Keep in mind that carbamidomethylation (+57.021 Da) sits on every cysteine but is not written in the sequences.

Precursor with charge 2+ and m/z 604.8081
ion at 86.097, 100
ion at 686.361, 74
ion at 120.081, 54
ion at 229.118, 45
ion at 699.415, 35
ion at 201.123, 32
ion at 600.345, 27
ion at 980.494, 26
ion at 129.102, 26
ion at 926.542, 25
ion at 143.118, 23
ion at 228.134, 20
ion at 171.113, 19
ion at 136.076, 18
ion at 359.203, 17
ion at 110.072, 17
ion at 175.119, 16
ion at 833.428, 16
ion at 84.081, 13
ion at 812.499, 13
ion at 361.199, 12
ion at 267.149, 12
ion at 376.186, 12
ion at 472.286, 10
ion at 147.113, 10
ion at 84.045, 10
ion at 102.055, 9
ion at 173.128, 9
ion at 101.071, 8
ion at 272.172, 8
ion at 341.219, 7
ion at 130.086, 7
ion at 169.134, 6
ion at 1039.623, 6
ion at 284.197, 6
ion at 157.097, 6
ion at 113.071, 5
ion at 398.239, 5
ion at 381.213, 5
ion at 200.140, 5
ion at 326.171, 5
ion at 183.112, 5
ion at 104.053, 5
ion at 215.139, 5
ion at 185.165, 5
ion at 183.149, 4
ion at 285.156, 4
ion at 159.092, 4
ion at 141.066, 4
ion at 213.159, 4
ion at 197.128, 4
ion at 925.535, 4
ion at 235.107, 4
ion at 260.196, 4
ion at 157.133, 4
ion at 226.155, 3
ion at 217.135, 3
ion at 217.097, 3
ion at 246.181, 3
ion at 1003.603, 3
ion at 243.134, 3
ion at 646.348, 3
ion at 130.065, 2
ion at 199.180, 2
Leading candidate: VEFFPVEWR
Est. probability: 0.99
Mods: none
Molecular formula: C60H81N13O14
Monoisotopic mass: 1207.6026 Da
Backbone bonds with an ion: 5 of 8
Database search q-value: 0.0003
Source protein: DDHD domain-containing protein (NEMVEDRAFT_v1g166662, A7S5H0)
Position in protein: 111-119
Taxon: Nematostella vectensis
Precursor neutral mass: 1207.602 Da
Marked peaks: 84.05 [imm. E-H2O] | 102.06 [imm. E] | 120.08 [imm. F] | 159.09 [imm. W] | 175.12 [y1] | 201.12 [a2] | 229.12 [b2] | 326.17 [PVE internal] | 361.20 [y2] | 376.19 [b3] | 686.36 [y5] | 833.43 [y6] | 980.49 [y7]

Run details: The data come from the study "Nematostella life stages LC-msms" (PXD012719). Source species: Nematostella vectensis. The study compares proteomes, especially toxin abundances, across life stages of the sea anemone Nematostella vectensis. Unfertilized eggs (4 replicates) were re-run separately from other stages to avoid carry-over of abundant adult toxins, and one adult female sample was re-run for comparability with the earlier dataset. The digestion used trypsin. Instrument = Q Exactive. The software merged each recognised isotope cluster into one peak at charge 1.